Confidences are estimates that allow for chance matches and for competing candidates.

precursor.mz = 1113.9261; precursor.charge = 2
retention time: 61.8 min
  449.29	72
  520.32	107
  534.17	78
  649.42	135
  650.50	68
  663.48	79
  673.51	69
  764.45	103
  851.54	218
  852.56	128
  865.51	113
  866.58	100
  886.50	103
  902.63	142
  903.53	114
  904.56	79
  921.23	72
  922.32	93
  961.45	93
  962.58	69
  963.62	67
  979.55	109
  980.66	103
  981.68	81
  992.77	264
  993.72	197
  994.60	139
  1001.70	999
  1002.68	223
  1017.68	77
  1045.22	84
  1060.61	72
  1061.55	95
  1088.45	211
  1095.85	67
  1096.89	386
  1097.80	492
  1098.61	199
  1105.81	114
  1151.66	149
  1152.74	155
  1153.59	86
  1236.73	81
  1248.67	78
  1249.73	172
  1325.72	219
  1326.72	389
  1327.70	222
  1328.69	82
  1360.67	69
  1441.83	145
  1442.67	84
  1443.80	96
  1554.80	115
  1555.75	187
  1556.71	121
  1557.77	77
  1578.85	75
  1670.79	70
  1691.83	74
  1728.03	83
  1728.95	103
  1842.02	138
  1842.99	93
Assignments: 449.29 -> y3+ +NC[+57.0215]R | 520.32 -> y4+ +A | 649.42 -> y5+ +E | 764.45 -> y6+ +D | 851.54 -> y7+ +S | 979.55 -> y8+ +Q | 1151.66 -> y10+ +GD | 1325.72 -> y11+ +C[+71.0371] | 663.48 -> y11++ | 1554.80 -> y13+ +ND | 921.23 -> y16++ +NGD | 673.51 -> b6+ | 902.63 -> b8+ +ND | 1248.67 -> b11+ +C[+71.0371]GD | 1578.85 -> b14+ +QSD | 650.50 -> y5+ isotope | 852.56 -> y7+ isotope
Proposed peptide: LLC[+57.0215]NGDNDC[+71.0371]GDQSDEANC[+57.0215]R [0.90]
Chemical formula: C82H131N29O38S3
Precursor mass error: +0.2 ppm
Explained intensity: 21%
Cleavages seen: 10 of 18
Protein: Complement component C8 beta chain (C8B, P07358)
Residues whose order the peaks leave open: L1-C3, N4-D6, N7-D8, G10-D11, N17-R19

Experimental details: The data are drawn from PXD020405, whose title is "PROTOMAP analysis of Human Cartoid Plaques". Taxon: Homo sapiens. The study compares the proteome of ruptured (ulcerated) regions of human carotid atherosclerotic plaques with stable plaque tissue from the same specimens, using the PROTOMAP approach. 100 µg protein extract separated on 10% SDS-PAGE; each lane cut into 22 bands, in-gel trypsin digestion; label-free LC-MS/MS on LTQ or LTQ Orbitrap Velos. Recorded for this sample: material: carotid atherosclerotic plaque tissue; clinical group: carotid atherosclerosis; method: SDS-PAGE in-gel tryptic digest, label-free LC-MS/MS; fraction: gel band 9. Proteins were subjected to digestion with trypsin. Fragment ions were generated by CID. Fragment masses are of low resolution, good to about 0.5 m/z.